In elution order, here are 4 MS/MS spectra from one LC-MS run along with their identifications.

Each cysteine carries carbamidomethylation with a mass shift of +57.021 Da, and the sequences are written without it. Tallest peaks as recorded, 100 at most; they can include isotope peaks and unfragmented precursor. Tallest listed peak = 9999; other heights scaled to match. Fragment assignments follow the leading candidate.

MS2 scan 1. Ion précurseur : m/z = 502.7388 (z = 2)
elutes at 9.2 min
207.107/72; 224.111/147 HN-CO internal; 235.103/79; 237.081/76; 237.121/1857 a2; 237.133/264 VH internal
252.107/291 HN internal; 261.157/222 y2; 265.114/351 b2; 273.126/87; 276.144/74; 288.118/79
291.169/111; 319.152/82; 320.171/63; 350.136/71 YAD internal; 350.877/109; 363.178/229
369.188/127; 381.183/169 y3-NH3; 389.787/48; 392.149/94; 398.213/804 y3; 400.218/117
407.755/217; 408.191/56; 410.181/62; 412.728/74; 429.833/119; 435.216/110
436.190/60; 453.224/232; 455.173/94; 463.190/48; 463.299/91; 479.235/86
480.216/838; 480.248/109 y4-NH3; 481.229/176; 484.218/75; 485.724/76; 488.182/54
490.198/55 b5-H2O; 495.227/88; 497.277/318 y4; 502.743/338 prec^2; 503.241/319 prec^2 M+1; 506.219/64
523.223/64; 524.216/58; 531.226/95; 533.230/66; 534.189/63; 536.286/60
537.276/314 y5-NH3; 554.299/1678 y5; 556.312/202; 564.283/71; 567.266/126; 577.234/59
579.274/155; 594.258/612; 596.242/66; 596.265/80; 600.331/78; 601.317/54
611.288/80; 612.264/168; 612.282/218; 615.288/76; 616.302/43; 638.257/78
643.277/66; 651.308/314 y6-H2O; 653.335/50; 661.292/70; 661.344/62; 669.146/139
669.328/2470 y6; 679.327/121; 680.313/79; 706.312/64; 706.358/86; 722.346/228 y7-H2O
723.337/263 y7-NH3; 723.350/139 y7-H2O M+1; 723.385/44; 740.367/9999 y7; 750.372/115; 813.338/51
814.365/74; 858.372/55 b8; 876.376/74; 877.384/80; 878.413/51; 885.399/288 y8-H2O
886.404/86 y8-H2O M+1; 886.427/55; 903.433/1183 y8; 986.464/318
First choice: TYADGVHNK
Confidence in the match: 99%
Not ruled out: none found
Species: Mus musculus
Residues the ladder does not order: none

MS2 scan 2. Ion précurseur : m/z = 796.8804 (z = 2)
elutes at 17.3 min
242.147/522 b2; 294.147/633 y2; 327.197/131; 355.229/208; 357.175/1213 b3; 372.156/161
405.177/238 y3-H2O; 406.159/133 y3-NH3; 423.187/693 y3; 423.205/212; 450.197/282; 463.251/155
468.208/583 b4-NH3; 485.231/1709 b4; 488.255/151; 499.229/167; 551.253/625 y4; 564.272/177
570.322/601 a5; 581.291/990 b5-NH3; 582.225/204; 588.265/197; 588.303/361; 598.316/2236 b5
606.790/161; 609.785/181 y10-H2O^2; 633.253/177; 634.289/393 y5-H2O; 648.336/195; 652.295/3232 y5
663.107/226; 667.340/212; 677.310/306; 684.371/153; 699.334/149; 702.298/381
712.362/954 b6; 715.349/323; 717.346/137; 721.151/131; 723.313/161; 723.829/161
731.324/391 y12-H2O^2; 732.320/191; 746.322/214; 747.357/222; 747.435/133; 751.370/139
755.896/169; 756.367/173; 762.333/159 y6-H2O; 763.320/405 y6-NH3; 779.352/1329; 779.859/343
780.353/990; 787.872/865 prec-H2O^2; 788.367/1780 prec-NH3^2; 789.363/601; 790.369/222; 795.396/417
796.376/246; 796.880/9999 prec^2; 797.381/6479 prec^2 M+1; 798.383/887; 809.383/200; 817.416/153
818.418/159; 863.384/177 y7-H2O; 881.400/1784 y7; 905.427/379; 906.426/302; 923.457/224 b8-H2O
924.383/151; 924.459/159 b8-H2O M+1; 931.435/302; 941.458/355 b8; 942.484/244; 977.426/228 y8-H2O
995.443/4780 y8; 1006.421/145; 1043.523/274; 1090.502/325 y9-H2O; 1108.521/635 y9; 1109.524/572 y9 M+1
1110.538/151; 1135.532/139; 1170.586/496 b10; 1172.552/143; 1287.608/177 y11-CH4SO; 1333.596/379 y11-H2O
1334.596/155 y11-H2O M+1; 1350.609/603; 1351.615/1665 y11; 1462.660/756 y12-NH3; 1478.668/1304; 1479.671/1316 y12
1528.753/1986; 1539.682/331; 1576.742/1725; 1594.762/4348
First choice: LQDQINTQTQEM(ox)K
Confidence in the match: 99%
Not ruled out: none found
Species: Mus musculus
Residues the ladder does not order: T7-Q8, M12-K13

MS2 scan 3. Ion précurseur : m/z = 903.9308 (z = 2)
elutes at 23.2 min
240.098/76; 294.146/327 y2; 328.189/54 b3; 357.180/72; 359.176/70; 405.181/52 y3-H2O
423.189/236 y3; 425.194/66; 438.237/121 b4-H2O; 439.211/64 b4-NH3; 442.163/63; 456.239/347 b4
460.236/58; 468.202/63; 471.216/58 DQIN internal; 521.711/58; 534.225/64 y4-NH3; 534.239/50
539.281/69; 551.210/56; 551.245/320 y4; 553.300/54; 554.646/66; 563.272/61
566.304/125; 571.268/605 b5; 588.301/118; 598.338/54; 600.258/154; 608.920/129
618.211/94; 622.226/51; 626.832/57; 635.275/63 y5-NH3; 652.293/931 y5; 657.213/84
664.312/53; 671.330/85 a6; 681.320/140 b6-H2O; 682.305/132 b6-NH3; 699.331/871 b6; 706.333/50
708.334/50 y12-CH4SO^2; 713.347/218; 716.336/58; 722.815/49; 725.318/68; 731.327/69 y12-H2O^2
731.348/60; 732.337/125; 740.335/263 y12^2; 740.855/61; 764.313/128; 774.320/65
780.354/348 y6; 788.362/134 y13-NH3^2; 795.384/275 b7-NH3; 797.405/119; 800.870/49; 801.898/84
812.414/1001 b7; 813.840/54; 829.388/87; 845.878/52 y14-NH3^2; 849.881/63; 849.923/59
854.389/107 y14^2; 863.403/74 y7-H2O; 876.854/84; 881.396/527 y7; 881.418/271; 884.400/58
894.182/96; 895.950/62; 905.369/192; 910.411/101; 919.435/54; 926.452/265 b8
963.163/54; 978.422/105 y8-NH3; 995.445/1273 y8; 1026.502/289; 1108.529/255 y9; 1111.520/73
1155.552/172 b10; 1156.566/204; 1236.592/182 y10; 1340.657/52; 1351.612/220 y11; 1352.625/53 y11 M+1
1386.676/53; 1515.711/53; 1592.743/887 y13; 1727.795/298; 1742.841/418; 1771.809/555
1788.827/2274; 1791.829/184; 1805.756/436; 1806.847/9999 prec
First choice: VDLQDQINTQTQEM(ox)K
Confidence in the match: 99%
Not ruled out: none found
Species: Mus musculus
Residues the ladder does not order: M14-K15

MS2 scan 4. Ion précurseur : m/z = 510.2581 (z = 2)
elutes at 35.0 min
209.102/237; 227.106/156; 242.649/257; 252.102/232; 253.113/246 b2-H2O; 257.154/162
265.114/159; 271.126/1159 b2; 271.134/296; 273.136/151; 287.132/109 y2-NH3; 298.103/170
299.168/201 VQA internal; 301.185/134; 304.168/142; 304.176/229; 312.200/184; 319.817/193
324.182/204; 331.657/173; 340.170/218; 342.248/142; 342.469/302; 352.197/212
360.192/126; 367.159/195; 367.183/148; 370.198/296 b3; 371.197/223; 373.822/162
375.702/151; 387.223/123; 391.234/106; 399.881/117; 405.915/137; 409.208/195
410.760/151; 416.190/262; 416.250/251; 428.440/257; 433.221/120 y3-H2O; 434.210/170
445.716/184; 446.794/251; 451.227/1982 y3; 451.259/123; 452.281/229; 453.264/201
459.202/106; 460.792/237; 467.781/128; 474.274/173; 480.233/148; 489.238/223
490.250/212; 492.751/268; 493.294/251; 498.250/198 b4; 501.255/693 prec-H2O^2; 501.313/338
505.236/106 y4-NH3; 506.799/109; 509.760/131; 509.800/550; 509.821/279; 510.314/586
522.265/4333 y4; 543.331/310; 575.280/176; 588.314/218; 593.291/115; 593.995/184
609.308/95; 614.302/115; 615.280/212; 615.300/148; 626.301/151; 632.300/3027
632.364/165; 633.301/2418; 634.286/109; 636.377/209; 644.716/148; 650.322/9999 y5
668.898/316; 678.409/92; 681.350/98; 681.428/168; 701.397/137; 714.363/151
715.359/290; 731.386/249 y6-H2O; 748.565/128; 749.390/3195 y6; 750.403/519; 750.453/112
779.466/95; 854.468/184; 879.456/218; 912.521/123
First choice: (fo)-LEVQAFER
Confidence in the match: 90%
Not ruled out: none found
Species: Mus musculus
Residues the ladder does not order: L1-E2, F6-R8

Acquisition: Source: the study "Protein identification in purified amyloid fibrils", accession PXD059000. The sample was taken from Mus musculus. Peptides were produced with trypsin as the protease. Analysis was carried out on timsTOF Pro 2.